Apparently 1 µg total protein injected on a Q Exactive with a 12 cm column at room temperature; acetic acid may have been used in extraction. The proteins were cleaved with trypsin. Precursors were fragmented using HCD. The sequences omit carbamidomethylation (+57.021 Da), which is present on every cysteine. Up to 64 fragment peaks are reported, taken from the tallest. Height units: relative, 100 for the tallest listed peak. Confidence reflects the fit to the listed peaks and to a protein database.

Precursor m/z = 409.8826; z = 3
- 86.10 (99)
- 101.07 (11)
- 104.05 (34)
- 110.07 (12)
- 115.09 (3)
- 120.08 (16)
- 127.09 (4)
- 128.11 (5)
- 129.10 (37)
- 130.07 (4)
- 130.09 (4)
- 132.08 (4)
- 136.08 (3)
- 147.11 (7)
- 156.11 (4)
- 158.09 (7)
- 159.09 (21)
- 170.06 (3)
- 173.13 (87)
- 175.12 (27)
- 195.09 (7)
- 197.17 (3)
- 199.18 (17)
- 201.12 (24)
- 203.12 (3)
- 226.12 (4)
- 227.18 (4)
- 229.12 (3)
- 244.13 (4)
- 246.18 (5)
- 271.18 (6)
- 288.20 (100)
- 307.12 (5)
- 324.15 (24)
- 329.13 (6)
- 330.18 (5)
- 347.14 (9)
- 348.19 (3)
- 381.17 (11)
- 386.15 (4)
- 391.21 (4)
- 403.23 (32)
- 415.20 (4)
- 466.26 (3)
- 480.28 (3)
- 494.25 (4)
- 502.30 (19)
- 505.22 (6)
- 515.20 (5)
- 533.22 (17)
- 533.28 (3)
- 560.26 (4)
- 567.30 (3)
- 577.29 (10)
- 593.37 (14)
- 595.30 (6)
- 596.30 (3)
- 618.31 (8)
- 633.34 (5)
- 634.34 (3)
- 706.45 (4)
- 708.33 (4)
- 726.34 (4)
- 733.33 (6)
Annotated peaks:
ion	m/z
y1 +R	175.12
y2 +I	288.20
y3 +D	403.23
y4 +V	502.30
y5 +M	633.34
b2 +WH	324.15
b3 +G	381.17
b4 +L	494.25
b5 +T	595.30
b6 +M	726.34
y1-NH3	158.09
y2-NH3	271.18
b5-H2O	577.29
b6-H2O	708.33
a4	466.26
a5	567.30
int(HG)	195.09
int(DI-CO)	201.12
int(DI)	229.12
Imm-L/I	86.10
Imm-M	104.05
Imm-H	110.07
Imm-W	159.09
Top hit: WHGLTMVDIR
Estimated probability: 99%
Competing matches: none
Mods: none
Theoretical neutral mass: 1226.6230 Da
Explained intensity: 57%
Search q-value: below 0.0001